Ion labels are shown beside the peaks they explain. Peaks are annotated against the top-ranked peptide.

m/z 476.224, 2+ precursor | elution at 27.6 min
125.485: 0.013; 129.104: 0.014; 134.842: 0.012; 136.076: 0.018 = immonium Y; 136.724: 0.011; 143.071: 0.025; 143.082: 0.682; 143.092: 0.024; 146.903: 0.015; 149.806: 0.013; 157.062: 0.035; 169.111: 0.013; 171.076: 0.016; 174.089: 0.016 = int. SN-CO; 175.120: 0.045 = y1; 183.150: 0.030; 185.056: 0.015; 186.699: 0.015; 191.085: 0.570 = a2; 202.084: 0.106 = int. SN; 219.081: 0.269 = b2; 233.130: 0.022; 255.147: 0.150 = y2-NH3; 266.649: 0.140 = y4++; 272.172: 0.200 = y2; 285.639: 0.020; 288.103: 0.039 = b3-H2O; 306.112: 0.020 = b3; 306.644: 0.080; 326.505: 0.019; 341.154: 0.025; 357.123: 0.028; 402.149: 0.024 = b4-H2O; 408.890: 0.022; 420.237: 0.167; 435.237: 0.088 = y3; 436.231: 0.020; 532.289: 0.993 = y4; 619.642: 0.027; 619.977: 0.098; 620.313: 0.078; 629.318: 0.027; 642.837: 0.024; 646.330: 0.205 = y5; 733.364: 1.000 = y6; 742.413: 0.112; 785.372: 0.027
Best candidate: SMSNPYPR (very strong, 99%)
Elemental formula: C40H62N12O13S
Calculated monoisotopic mass: 950.4280 Da
Protein match: Fos-related antigen 2 (FOSL2, P15408)
Position in protein: 71-78
Taxon: Homo sapiens

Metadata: organism=Homo sapiens. Ion dissociation was performed by HCD.